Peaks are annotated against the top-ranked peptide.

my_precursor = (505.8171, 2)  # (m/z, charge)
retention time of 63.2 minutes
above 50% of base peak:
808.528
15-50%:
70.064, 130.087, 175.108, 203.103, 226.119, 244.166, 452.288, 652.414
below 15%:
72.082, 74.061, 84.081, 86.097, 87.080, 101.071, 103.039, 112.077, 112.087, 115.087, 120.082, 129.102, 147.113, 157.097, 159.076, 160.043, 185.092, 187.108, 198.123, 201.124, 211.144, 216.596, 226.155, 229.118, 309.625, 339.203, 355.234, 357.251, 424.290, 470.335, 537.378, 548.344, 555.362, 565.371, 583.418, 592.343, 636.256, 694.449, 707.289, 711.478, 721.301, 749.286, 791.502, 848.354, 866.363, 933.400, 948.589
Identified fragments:
- 147.11: y1
- 244.17: y2
- 357.25: y3
- 470.34: y4
- 583.42: y5
- 711.48: y6
- 808.53: y7
- 203.10: b2
- 129.10: y1-H2O
- 130.09: y1-NH3
- 226.16: y2-H2O
- 694.45: y6-NH3
- 791.50: y7-NH3
- 185.09: b2-H2O
- 74.06: a1
- 175.11: a2
- 198.12: int PQ-CO
- 211.14: int LP
- 226.12: int PQ
- 339.20: int PQI
- 355.23: int QII
- 452.29: int PQII
- 565.37: int PQIIL
- 70.06: Imm-P
- 84.08: Imm-K-NH3
- 86.10: Imm-L/I
- 101.07: Imm-Q
Sequences that fit:
1. TTPQIILPK [confident]
PTMs: none; Chemical formula: C47H83N11O13; Monoisotopic mass: 1009.6172 Da; Mass error: +2.4 ppm; Explained intensity: 74%; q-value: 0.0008; Species: Homo sapiens; Precursor neutral mass: 1009.620 Da; Order not shown by the fragments: none

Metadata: Organism: Homo sapiens. Which protease was used? None; the peptides were measured undigested. The data come from orbitrap.